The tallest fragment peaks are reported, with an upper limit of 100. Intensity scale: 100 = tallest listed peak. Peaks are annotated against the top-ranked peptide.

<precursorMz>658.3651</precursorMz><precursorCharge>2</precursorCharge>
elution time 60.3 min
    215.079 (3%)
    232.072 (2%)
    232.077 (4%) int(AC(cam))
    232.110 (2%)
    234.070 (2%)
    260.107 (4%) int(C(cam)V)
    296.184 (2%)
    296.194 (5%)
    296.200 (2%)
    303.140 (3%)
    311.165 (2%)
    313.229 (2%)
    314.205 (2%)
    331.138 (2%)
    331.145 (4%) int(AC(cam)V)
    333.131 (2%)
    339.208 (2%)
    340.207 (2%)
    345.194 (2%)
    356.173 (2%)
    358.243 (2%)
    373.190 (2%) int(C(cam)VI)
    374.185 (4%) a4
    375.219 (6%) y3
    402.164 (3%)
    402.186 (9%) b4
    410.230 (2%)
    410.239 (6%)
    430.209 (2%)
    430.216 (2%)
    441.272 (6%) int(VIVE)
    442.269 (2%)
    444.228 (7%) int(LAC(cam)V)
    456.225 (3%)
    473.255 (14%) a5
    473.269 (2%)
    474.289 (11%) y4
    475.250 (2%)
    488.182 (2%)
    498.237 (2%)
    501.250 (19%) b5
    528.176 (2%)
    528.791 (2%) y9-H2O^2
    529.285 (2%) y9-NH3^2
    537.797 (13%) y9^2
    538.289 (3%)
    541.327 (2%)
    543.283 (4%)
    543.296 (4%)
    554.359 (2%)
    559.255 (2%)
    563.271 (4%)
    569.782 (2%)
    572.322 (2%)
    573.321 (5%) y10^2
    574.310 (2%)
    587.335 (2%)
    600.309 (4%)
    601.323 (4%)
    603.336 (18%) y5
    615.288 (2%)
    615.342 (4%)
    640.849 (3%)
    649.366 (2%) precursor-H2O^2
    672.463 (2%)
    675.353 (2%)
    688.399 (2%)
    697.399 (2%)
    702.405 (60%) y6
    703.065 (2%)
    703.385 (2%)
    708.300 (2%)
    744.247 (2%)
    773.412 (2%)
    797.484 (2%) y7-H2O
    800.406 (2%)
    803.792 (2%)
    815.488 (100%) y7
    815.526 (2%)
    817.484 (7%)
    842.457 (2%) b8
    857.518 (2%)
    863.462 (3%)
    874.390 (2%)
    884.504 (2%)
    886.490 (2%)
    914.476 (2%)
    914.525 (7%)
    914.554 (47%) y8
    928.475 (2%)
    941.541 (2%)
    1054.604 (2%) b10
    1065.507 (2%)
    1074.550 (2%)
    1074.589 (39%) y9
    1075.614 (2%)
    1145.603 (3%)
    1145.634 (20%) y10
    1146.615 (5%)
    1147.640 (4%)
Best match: GLAC(cam)VIVEVIDK
Estimated confidence: almost certain, 99%
PTMs: carbamidomethylation on C4
Protein match: 50S ribosomal protein L14e (NEF87_001853, A0ABY6HPX6)
Species: Candidatus Lokiarchaeum
Observed mass: 1314.716 Da
Residues the ladder does not order: G1-L2, D11-K12

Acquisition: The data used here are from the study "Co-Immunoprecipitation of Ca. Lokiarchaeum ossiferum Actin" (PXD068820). The sample was sourced from Candidatus Lokiarchaeum ossiferum. Sample details: material: formaldehyde-crosslinked cell lysate; treatment: anti-Lokiactin antibody pull-down; extract: immunoprecipitation, on-bead digest. Proteolysis was carried out with trypsin. Data were collected on timsTOF HT.